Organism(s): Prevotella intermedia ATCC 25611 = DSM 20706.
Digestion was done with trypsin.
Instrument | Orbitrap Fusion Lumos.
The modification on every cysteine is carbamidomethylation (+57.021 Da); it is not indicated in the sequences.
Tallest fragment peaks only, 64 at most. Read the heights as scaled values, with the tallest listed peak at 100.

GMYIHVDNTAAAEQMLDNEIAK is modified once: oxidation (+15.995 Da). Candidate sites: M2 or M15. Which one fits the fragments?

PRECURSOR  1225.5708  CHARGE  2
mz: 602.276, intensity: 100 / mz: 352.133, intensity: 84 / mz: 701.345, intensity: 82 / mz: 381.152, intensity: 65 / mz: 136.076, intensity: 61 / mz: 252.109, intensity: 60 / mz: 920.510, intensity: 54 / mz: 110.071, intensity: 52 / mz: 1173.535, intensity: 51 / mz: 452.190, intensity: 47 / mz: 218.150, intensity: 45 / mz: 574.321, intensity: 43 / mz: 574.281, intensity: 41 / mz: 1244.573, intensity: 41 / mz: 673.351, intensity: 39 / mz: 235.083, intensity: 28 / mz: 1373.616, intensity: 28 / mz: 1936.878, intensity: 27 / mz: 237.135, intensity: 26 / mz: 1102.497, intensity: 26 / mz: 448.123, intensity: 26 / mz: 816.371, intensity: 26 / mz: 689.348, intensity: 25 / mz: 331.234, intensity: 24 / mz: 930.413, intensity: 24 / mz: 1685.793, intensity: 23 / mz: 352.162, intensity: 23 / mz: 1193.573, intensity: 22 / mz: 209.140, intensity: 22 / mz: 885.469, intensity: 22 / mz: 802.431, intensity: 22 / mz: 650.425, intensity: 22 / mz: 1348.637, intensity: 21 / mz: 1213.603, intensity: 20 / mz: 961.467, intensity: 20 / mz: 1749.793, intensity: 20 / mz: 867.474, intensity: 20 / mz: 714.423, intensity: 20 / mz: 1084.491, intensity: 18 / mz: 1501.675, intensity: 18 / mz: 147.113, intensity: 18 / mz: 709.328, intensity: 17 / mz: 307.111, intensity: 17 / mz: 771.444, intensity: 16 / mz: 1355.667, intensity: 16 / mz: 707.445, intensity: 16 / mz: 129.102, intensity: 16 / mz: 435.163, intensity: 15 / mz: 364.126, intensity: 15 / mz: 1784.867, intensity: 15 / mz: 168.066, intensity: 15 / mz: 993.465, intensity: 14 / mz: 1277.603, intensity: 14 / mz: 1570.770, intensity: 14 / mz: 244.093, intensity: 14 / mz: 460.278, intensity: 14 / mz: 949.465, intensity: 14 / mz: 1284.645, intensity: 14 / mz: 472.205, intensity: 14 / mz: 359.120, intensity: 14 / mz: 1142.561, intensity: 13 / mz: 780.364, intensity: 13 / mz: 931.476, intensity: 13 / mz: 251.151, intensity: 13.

So it is M15: GMYIHVDNTAAAEQM[+15.9949]LDNEIAK. On the basis of b3 at 352.133, b5 at 602.276 and b6 at 701.345, the site that fits is M15, not M2.

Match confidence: 0.99
Fragment annotation: 110.071 imm. H | 129.102 y1-18 | 136.076 imm. Y | 147.113 y1 | 209.140 internal-HV-28 | 218.150 y2 | 237.135 internal-HV | 244.093 internal-NE | 251.151 internal-IH | 331.234 y3 | 352.133 b3 | 352.162 internal-HVD | 359.120 internal-DNE | 460.278 y4 | 472.205 internal-LDNE | 574.281 a5 | 574.321 y5 | 602.276 b5 | 673.351 a6 | 689.348 y6 | 701.345 b6 | 802.431 y7 | 816.371 b7 | 885.469 y8-64 | 930.413 b8 | 949.465 y8 | 961.467 y18-64^2+ | 993.465 y18^2+ | 1084.491 b10-18 | 1102.497 b10 | 1173.535 b11 | 1193.573 p-64^2+ | 1213.603 y11-64 | 1244.573 b12 | 1277.603 y11 | 1284.645 y12-64 | 1348.637 y12 | 1373.616 b13 | 1501.675 b14 | 1570.770 y15-64 | 1685.793 y16-64 | 1749.793 y16 | 1784.867 y17-64
Further peaks fit a co-eluting peptide: NHEAPEDCEYYLCGPPM[+15.9949]LIK, 2+, precursor 1226.53. Ions: 252.109 b2 | 381.152 b3 | 452.190 b4 | 714.423 y6 | 771.444 y7 | 931.476 y8